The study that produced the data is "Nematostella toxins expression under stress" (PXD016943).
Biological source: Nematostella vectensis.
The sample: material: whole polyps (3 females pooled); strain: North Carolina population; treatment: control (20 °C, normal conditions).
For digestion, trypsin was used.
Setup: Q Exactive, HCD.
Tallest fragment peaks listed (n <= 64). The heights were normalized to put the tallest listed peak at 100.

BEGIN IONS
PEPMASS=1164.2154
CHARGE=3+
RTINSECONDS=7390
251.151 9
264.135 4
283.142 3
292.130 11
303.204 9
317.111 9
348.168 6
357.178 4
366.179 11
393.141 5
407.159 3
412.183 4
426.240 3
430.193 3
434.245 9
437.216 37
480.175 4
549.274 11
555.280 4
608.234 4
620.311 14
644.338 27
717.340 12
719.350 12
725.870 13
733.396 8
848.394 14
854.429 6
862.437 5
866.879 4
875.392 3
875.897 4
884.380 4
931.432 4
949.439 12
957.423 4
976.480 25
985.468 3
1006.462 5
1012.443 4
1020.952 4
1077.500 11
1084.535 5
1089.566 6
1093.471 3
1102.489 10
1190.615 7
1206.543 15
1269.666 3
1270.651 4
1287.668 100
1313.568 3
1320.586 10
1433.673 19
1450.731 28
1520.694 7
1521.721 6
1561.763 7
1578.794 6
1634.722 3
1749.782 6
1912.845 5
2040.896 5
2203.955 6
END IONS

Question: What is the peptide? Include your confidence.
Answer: HLDAPGQETGAENLSNDYQYPTINELADMVGK, 99%

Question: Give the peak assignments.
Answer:
m/z 1287.668: y12
m/z 437.216: b4
m/z 1450.731: y13
m/z 644.338: y12^2+
m/z 976.480: y9
m/z 1433.673: b14
m/z 1206.543: b12
m/z 620.311: y6
m/z 848.394: b8
m/z 725.870: y13^2+
m/z 717.340: b14^2+
m/z 949.439: b9
m/z 719.350: b7
m/z 549.274: y5
m/z 1077.500: b11
m/z 292.130: internal-YQ
m/z 366.179: b3
m/z 1320.586: b13
m/z 1102.489: b20^2+
m/z 303.204: y3
m/z 317.111: internal-SND
m/z 434.245: y4
m/z 251.151: b2
m/z 733.396: y7
m/z 1561.763: y14-NH3
m/z 1520.694: b15
m/z 1190.615: y11
m/z 1749.782: b17
m/z 348.168: b3-H2O
m/z 1089.566: y10
m/z 1578.794: y14
m/z 2203.955: b20
m/z 393.141: internal-NDY
m/z 2040.896: b19
m/z 1006.462: b10
m/z 862.437: y8
m/z 1912.845: b18
m/z 480.175: internal-SNDY
m/z 555.280: internal-PTINE
m/z 264.135: internal-YQ-CO
m/z 1270.651: y12-NH3
m/z 875.897: b17^2+ isotope
m/z 866.879: b17-NH3^2+
m/z 931.432: b9-H2O
m/z 1020.952: b19^2+
m/z 1012.443: b19-NH3^2+
m/z 357.178: internal-ENL
m/z 412.183: internal-PGQE
m/z 426.240: internal-PTIN
m/z 875.392: b17^2+
m/z 1269.666: y12-H2O
m/z 1093.471: b20-H2O^2+
m/z 407.159: internal-DYQ
m/z 283.142: internal-PGQ
m/z 430.193: internal-LSND

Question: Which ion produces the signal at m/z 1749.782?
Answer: The annotation at m/z 1749.782 is b17, which stands for the first 17 residues (HLDAPGQETGAENLSND), charge 1+.

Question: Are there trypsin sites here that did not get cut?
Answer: The peptide contains none.

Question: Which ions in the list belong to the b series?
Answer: b2, b3, b4, b7, b8, b9, b10, b11, b12, b13, b14, b15, b17, b18, b19 and b20.

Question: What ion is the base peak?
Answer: m/z: 1287.668 | Ion: y12 | Description: the last 12 residues (PTINELADMVGK), charge 1+